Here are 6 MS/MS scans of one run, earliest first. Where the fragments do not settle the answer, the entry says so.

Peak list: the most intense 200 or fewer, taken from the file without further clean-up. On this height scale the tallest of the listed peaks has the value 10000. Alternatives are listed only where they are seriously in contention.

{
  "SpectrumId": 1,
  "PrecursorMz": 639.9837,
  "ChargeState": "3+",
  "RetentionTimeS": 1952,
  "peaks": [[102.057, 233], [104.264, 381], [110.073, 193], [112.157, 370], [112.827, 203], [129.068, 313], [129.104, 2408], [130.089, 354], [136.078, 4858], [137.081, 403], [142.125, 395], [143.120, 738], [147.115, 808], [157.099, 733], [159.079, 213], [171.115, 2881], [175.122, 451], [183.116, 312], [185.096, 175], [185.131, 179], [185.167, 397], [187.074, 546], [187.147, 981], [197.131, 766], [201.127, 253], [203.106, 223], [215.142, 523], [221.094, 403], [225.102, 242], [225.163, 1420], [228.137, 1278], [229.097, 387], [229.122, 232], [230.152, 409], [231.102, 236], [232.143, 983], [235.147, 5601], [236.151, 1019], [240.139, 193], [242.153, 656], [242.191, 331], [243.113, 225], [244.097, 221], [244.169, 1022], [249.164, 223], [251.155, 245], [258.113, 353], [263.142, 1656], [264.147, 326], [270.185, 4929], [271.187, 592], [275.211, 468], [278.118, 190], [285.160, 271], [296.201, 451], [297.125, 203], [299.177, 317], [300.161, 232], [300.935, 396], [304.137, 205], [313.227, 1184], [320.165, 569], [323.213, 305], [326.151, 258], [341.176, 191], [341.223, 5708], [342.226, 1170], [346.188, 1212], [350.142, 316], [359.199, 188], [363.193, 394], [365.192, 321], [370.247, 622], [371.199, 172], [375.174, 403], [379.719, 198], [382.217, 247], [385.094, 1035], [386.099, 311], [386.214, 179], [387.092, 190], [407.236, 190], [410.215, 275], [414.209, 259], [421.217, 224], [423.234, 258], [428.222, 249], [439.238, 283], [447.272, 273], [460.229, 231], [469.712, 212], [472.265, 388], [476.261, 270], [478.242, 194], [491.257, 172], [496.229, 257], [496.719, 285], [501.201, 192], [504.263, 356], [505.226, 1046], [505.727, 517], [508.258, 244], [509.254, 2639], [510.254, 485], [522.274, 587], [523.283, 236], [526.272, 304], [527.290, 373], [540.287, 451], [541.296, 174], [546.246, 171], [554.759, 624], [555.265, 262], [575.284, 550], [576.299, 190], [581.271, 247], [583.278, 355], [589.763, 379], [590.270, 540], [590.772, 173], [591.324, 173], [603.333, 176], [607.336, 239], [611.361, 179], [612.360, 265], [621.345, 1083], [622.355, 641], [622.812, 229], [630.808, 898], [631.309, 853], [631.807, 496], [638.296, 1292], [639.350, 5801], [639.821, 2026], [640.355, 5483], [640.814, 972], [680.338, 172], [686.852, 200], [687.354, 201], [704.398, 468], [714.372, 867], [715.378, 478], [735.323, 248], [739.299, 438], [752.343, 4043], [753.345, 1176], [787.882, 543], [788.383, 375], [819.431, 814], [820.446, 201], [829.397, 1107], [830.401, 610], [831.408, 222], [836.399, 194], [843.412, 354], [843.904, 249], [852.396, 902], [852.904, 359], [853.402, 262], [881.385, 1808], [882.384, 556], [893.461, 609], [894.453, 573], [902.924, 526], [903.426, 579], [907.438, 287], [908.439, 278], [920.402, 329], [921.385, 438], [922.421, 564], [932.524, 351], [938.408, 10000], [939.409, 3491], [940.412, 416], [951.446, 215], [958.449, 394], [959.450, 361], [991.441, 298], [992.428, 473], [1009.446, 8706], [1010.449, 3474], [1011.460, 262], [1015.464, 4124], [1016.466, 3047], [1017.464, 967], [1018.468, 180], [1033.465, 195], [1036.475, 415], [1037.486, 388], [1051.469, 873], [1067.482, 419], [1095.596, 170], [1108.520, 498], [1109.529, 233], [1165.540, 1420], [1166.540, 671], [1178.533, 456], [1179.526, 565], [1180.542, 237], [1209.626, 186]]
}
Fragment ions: y1 +K 147.115, y2 +K 275.211, y6 704.398, y7 +N(+0.98) 819.431, y7^2+ 410.215, y8 +I 932.524, y9 +Y 1095.596, y10 +N 1209.626, y11^2+ +Y 686.852, y13^2+ +SD 787.882, y14^2+ +E 852.396, y15^2+ +T 902.924, b2 +IT 215.142, b5 +ESD 546.246, y1-18 129.104, y1-17 130.089, y14-17^2+ 843.904, b2-18 197.131, a2 187.147, imm(E) 102.057, imm(Y) 136.078, imm(Y) iso1 137.081, y11^2+ iso1 687.354, y13^2+ iso1 788.383, y14^2+ iso1 852.904, y14^2+ iso2 853.402, y15^2+ iso1 903.426
Interpretation: ITESDYNYIN(+0.98)EKGDKK, probability 0.70; other, probability 0.30
Neutral mass: 1916.929 Da

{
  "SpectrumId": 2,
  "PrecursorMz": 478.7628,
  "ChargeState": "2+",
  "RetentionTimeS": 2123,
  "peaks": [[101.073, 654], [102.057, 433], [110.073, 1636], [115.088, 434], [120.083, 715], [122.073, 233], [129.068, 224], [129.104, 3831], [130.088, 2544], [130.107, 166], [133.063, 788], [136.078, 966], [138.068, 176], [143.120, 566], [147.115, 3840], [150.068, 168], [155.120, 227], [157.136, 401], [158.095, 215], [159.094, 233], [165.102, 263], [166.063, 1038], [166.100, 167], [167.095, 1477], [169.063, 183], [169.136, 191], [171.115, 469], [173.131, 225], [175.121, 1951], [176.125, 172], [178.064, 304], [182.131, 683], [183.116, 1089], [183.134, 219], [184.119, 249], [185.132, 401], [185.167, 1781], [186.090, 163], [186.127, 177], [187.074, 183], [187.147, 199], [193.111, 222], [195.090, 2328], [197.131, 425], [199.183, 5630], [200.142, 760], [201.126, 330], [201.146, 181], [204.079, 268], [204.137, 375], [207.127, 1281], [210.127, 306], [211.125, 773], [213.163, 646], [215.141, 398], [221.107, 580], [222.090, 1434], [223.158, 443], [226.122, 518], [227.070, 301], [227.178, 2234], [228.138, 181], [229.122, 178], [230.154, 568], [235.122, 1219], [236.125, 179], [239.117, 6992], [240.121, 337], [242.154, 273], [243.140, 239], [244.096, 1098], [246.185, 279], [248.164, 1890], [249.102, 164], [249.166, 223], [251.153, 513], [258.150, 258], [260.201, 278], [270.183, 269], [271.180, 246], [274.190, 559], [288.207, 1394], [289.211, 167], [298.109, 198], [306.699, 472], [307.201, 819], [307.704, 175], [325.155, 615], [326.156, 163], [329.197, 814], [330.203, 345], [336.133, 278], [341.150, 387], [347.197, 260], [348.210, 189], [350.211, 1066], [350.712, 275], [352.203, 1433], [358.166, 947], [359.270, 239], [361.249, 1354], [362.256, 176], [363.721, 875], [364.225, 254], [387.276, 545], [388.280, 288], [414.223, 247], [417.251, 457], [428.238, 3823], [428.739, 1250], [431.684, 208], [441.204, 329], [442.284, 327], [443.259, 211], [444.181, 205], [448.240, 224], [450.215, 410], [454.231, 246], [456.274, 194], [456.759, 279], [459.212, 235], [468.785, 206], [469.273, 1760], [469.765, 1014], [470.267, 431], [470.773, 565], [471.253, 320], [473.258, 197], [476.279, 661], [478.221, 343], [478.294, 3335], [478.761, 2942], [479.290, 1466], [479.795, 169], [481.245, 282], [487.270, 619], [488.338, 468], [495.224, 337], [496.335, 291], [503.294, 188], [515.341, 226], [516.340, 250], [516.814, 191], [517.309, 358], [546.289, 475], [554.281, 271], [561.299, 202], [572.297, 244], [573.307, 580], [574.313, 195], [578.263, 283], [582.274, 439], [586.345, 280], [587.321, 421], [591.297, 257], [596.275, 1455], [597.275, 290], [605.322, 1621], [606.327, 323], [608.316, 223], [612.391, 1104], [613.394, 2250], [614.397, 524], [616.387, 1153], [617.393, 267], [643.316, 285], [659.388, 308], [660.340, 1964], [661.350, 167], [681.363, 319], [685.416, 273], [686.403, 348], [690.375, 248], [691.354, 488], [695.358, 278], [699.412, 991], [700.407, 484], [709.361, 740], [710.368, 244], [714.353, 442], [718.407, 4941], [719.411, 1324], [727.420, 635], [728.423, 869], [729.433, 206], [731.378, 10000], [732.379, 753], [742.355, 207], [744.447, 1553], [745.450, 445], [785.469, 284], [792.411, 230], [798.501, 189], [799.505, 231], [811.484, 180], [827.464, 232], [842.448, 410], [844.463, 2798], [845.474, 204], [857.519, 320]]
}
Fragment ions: y1 +K 147.115, y2 +T 248.164, y3 +L 361.249, y4 +D 476.279, y5 +E 605.322, y6 +I 718.407, y7^2+ +H 428.238, b2 +TH 239.117, b3 +I 352.203, b4 +E 481.245, b5 +D 596.275, b6 +L 709.361, y1-18 129.104, y1-17 130.088, y2-18 230.154, b2-18 221.107, b5-18 578.263, b6-18 691.354, a6 681.363, prec^2+ 478.761, internal IED 358.166, internal EDLT 459.212, internal IEDL 471.253, internal HIED 495.224, imm(E) 102.057, imm(H) 110.073, y1-18 iso1 130.107, b2 iso1 240.121, y2 iso1 249.166, y3 iso1 362.256, y7^2+ iso1 428.739, b5 iso1 597.275, y5 iso1 606.327, b6 iso1 710.368, y6 iso1 719.411
Interpretation: THIEDLTK, probability 0.99
Mods: none; Cleavages seen: 7 of 7; Protein: ABC transporter ATP-binding protein (RAK27_10390, A0AAW9K749); Protein's organism: Carnobacterium maltaromaticum; Neutral mass: 955.511 Da; Residues the ladder does not order: none

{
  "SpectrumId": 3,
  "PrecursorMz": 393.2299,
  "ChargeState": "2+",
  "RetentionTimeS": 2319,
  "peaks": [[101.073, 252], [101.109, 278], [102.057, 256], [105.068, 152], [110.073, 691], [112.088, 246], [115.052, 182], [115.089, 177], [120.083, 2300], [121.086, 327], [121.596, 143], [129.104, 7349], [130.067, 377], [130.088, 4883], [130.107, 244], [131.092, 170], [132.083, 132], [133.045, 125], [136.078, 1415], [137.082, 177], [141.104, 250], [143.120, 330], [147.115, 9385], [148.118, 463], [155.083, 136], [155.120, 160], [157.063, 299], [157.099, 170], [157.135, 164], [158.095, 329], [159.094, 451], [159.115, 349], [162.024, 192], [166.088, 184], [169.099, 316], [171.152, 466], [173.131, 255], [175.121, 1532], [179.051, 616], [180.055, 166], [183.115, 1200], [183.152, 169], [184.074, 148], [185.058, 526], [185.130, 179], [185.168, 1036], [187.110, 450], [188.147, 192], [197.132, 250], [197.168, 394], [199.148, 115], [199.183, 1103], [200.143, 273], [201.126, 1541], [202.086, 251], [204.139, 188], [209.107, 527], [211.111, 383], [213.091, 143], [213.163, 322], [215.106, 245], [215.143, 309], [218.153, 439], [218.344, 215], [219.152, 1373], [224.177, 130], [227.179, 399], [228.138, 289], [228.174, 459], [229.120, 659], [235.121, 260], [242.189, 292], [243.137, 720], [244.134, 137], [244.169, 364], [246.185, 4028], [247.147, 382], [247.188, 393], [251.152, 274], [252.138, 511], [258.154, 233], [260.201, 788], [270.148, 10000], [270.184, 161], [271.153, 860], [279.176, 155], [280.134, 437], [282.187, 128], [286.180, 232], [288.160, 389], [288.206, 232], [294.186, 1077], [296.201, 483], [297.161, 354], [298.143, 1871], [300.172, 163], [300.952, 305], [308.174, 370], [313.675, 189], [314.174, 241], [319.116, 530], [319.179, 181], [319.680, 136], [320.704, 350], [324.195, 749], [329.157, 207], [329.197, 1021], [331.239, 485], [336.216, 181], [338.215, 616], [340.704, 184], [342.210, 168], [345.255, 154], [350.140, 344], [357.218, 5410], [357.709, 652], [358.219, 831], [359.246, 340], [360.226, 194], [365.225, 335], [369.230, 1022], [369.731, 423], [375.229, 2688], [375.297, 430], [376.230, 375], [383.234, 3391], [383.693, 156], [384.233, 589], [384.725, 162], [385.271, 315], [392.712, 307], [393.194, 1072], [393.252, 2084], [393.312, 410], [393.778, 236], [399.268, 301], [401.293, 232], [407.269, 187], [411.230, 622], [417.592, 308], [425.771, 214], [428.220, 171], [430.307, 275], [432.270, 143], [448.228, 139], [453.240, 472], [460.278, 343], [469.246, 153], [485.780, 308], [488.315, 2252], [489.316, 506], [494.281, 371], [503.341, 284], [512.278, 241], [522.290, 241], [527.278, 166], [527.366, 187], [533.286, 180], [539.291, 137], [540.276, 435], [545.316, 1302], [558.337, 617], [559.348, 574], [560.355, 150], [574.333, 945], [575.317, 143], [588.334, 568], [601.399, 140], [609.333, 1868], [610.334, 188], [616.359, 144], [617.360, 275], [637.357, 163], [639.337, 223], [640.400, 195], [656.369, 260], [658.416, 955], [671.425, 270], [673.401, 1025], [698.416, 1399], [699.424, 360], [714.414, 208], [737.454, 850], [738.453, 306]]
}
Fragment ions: y1 +K 147.115, y2 +V 246.185, y3 +E 375.229, y4 +L 488.315, y5 +I 601.399, y6 +N(-17.03) 698.416, b2 +SN(-17.03) 185.058, b3 +I 298.143, b4 +L 411.230, b5 +E 540.276, b6 +V 639.337, y1-18 129.104, y1-17 130.088, y2-18 228.174, y3-18 357.218, y6-18^2+ 340.704, b3-18 280.134, a2 157.063, a3 270.148, a4 383.234, a5 512.278, internal N(-17.03)I-28 183.115, internal IL-28 199.183, internal EV-28 201.126, internal N(-17.03)I 211.111, internal LE-28 215.143, internal IL 227.179, internal EV 229.120, internal LE 243.137, internal N(-17.03)IL 324.195, internal LEV 342.210, internal N(-17.03)ILE 453.240, imm(K) 101.109, imm(E) 102.057, y1-18 iso1 130.107, y1-17 iso1 131.092, y1 iso1 148.118, y2 iso1 247.188, a3 iso1 271.153, y3-18 iso1 358.219, y3 iso1 376.230, y4 iso1 489.316, y6 iso1 699.424
Interpretation: SN(-17.03)ILEVK, probability 0.70; other, probability 0.30
Neutral mass: 784.445 Da

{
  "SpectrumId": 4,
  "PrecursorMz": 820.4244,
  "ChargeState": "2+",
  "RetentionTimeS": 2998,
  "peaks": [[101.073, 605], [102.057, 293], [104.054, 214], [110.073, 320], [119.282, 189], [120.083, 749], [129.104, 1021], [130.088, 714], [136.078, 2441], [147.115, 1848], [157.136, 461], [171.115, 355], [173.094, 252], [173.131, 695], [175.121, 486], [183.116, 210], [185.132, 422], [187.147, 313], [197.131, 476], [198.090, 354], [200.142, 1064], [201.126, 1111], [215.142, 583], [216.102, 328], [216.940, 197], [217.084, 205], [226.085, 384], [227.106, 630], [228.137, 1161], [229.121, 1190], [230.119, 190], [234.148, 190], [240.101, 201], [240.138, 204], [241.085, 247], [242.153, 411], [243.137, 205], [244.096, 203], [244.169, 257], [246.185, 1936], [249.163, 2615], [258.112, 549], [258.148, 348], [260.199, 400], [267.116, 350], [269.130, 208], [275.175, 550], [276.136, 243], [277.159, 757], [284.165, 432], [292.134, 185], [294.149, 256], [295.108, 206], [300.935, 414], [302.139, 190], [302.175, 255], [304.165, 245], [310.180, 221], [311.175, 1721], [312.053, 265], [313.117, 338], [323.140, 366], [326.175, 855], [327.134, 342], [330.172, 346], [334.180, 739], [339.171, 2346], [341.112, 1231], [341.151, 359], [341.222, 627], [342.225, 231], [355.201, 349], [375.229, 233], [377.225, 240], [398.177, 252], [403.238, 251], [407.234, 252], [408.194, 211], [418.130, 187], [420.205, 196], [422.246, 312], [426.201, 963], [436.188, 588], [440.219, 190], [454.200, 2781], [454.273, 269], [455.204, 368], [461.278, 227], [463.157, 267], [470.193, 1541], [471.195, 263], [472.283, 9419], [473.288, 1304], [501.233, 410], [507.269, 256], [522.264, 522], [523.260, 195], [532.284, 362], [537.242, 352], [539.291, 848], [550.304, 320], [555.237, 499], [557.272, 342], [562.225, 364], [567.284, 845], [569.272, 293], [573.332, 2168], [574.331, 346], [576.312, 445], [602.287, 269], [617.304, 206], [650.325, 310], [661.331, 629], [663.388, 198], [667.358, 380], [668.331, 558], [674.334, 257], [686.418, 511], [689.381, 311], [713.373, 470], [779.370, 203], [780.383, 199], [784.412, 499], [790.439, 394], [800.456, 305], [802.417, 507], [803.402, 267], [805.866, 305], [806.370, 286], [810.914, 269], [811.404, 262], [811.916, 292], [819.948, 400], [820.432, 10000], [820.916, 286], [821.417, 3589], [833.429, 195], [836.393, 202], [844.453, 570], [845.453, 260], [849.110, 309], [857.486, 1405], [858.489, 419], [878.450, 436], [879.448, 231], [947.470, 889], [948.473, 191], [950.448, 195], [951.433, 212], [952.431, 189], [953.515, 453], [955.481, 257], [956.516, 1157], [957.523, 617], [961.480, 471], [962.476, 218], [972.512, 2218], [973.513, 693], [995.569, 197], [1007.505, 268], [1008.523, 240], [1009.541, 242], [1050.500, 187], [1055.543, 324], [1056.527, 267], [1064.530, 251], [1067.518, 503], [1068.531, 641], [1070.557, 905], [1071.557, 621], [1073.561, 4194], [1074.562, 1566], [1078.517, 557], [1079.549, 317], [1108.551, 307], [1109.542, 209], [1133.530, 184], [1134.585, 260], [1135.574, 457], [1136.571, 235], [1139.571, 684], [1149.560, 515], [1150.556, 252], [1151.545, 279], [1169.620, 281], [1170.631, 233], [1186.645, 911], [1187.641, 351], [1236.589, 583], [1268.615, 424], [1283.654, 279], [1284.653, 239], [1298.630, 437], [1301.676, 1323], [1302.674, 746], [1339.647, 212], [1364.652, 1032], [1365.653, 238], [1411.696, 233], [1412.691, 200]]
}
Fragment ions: y1 +K 147.115, y2 +V 246.185, y3 +E 375.229, y4 +P 472.283, y5 +T 573.332, y6 +L 686.418, y7 +N 800.456, y8 +G 857.486, y9 +D 972.512, y10 +T 1073.561, y11 +L 1186.645, y12 +D 1301.676, b3 +D(-18.01)GA 226.085, b4 +I 339.171, b5 +D 454.200, b6 +L 567.284, b7 +T 668.331, b11 1067.518, y1-18 129.104, y1-17 130.088, y4-18 454.273, y9-17 955.481, y10-18 1055.543, y10-17 1056.527, y11-17 1169.620, y12-18 1283.654, b5-18 436.188, b7-18 650.325, b12-17 1151.545, a3 198.090, a4 311.175, a5 426.201, a6 539.291, prec-17^2+ 811.916, internal AI-28 157.136, internal AI 185.132, internal LT-28 187.147, internal LT-18 197.131, internal NL-28 200.142, internal ID-28 201.126, internal LT 215.142, internal TD 217.084, internal PE 227.106, internal NL 228.137, internal ID 229.121, internal GAI 242.153, internal PEV 326.175, internal DLT 330.172, imm(E) 102.057, b5 iso1 455.204, y4 iso1 473.288, y5 iso1 574.331, y8 iso1 858.489, y9 iso1 973.513, b11 iso1 1068.531, y10 iso1 1074.562, y11-17 iso1 1170.631, y11 iso1 1187.641, y12-18 iso1 1284.653, y12 iso1 1302.674
Interpretation: D(-18.01)GAIDLTDGNLTPEVK, probability 0.85; other, probability 0.15
Mods: dehydration on D1; Cleavages seen: 13 of 15; Protein: BMP family protein (RAK27_09345, A0AAW9JQV6); Protein's organism: Carnobacterium maltaromaticum; Neutral mass: 1638.834 Da; Residues the ladder does not order: D1-A3

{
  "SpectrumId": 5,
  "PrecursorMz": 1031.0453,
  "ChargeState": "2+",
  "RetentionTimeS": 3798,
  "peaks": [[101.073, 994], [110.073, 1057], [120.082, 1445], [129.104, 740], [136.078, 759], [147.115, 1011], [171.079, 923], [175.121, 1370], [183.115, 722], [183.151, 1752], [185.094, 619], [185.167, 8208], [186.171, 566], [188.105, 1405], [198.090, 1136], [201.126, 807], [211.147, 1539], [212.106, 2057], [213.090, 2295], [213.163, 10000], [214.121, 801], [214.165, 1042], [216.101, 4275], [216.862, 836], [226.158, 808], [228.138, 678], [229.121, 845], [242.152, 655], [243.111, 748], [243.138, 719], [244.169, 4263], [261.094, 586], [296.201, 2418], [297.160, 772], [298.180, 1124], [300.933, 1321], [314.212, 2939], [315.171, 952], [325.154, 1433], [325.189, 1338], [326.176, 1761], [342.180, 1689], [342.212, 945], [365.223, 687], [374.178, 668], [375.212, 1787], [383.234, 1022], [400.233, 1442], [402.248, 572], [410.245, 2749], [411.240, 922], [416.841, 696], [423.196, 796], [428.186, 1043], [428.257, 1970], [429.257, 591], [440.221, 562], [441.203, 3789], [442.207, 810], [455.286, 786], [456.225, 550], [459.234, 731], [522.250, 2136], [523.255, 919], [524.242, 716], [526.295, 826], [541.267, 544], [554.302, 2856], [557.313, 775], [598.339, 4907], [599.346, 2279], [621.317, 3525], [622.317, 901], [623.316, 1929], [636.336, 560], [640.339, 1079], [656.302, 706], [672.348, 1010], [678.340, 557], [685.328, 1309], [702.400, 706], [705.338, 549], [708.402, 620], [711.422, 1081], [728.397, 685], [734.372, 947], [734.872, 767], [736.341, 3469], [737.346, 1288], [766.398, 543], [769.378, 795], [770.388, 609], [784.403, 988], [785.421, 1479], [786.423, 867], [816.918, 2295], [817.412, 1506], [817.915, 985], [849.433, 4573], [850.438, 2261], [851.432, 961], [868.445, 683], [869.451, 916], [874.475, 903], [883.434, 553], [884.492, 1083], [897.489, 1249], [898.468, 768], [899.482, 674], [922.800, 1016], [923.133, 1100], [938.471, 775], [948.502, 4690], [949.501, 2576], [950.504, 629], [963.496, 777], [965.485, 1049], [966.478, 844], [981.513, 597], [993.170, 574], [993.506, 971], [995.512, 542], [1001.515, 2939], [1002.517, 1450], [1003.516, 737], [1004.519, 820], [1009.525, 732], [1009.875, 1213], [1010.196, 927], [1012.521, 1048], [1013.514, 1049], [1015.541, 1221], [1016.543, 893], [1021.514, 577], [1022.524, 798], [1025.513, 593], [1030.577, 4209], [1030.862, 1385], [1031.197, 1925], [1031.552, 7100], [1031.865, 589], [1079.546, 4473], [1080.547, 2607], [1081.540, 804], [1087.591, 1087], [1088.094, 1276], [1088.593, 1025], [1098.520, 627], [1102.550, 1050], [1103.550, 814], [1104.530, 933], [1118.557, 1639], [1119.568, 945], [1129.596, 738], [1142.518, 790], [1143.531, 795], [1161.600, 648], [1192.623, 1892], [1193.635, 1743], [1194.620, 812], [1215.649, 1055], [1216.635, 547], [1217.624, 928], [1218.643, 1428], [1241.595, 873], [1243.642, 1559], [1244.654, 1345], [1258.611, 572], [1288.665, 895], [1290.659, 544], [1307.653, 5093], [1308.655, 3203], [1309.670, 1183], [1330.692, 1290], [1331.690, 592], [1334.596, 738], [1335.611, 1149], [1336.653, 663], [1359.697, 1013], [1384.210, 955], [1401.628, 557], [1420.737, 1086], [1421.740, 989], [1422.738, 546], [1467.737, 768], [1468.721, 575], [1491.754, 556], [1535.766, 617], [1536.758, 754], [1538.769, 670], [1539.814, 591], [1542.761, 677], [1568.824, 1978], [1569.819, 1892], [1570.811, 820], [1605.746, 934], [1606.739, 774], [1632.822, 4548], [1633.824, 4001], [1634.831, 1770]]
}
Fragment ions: y1 +K 147.115, y2 +P 244.169, y3 +M 375.212, y4 +M(+15.99) 522.250, y5 +V 621.317, y6 +D 736.341, y7 +L 849.433, y8 +V 948.502, y9 +M 1079.546, y10 +L 1192.623, y11 +D 1307.653, y12 +I 1420.737, y13 +D 1535.766, y14 +P 1632.822, y14^2+ 816.918, b2 +IV 213.163, b3 +T 314.212, b4 +N 428.257, b6 +PD 640.339, b8 +ID 868.445, y1-18 129.104, y2-18 226.158, y6-64 672.348, y9-64 1015.541, y14-64 1568.824, y17-17^2+ 965.485, b3-18 296.201, b4-18 410.245, b6-17 623.316, b11-17 1194.620, a2 185.167, internal VT-18 183.115, internal PD-28 185.094, internal TN-28 188.105, internal TN-18 198.090, internal VT 201.126, internal NP 212.106, internal PD 213.090, internal TN 216.101, internal DI 229.121, internal VTN-18 297.160, internal VTN 315.171, internal PDI 326.176, internal TNPD 428.186, internal NPDI 440.221, internal PDID 441.203, internal DLMV 459.234, internal PDIDLM 685.328, a2 iso1 186.171, b2 iso1 214.165, b4 iso1 429.257, internal PDID iso1 442.207, y4 iso1 523.255, y5 iso1 622.317, y6 iso1 737.346, y14^2+ iso1 817.412, y14^2+ iso2 817.915, y7 iso1 850.438, b8 iso1 869.451, y8 iso1 949.501, y8 iso2 950.504, y9-64 iso1 1016.543, y9 iso1 1080.547, y10 iso1 1193.635, y11 iso1 1308.655, y11 iso2 1309.670, y12 iso1 1421.740, y12 iso2 1422.738, y13 iso1 1536.758, y14-64 iso1 1569.819, y14-64 iso2 1570.811, y14 iso1 1633.824, y14 iso2 1634.831
Interpretation: IVTNPDIDLMVLDVM(+15.99)MPK at M+1, probability 0.95
Mods: oxidation on M15; Cleavages seen: 16 of 17; Protein: Response regulator transcription factor (RAK27_15070, A0AAW9JWJ3); Protein's organism: Carnobacterium maltaromaticum; Neutral mass: 2060.076 Da (M+1 peak); Residues the ladder does not order: I1-V2

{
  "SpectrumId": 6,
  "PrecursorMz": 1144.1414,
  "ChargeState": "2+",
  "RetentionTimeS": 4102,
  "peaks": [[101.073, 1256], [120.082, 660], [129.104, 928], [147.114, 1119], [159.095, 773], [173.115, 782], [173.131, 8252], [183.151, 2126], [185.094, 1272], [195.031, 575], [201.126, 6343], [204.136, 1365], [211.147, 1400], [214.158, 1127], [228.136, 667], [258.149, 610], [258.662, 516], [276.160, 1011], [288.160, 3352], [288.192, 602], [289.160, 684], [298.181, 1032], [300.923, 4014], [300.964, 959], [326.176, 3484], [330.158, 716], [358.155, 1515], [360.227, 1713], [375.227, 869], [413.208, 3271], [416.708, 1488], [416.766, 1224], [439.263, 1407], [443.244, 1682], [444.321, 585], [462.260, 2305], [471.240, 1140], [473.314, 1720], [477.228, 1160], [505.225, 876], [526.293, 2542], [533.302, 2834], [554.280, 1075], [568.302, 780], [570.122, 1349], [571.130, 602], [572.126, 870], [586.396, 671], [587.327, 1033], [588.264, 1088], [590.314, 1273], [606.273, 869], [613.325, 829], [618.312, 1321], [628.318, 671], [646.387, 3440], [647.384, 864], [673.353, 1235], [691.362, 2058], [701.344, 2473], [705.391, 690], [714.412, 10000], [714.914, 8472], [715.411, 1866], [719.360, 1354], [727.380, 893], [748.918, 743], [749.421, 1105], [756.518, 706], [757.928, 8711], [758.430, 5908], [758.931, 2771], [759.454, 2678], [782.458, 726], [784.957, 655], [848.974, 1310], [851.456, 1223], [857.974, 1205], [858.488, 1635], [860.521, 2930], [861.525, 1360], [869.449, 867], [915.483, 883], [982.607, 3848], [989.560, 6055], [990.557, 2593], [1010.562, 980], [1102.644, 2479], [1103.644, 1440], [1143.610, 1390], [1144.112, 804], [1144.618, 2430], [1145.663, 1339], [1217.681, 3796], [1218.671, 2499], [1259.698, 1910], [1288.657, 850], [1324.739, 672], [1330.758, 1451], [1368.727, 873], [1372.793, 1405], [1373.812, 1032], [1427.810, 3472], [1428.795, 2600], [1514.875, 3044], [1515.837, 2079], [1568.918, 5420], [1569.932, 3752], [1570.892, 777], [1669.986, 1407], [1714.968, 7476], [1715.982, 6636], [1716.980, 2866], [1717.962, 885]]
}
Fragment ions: y1 +K 147.114, y2 +G 204.136, y4 +GV 360.227, y5 +L 473.314, y6 +I 586.396, y8 +VA 756.518, y10 +PE 982.607, y12 +NY 1259.698, y13 +I 1372.793, y15 +PV 1568.918, y15^2+ 784.957, y16 +T 1669.986, b3 +IGG 228.136, b5 +GW 471.240, b6 +F 618.312, b7 +T 719.360, b9 +PV 915.483, y1-18 129.104, b7-18 701.344, b10-18 1010.562, b12-17 1288.657, a5 443.244, a6 590.314, a7 691.362, imm(F) 120.082, imm(W) 159.095, y15 iso1 1569.932
Interpretation: IGGGWFTPVINYPEVAILGVGK, probability 0.99
Mods: none; Cleavages seen: 13 of 21; Neutral mass: 2286.268 Da; Residues the ladder does not order: I1-G3, G4-W5, P8-V9, N11-Y12, P13-E14, V15-A16, G19-V20

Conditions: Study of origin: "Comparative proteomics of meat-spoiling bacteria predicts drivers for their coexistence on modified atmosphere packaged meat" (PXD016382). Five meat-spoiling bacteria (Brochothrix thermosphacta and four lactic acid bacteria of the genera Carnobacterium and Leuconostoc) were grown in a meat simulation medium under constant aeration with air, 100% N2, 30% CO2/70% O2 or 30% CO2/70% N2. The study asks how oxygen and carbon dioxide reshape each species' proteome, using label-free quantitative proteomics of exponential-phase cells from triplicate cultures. Sample conditions: material: bacterial cells; medium: meat simulation medium; time: exponential growth phase. Digest: trypsin. The fragmentation method was HCD, and the measurements were made on Q Exactive HF-X.